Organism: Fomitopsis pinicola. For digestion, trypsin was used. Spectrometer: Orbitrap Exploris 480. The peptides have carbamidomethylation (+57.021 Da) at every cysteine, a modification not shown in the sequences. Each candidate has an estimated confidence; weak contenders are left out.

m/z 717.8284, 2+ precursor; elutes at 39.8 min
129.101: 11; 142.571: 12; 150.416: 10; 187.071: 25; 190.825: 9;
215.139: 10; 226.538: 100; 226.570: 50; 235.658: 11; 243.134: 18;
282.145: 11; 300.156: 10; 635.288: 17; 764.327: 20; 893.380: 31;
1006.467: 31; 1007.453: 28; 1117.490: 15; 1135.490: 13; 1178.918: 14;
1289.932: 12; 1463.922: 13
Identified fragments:
* 129.101 = y(1)-H2O
* 187.071 = b(2)
* 282.145 = b(3)-H2O
* 300.156 = b(3)
* 635.288 = y(5)
* 764.327 = y(6)
* 893.380 = y(7)
* 1006.467 = y(8)
* 1117.490 = y(9)-H2O
* 1135.490 = y(9)
Best match: EGLELEETEEEK
P(correct): 99%
Monoisotopic mass: 1433.6409 Da
Precursor error: +0.9 ppm
Precursor neutral mass: 1433.642 Da
Residues whose order the peaks leave open: E1-G2, T8-K12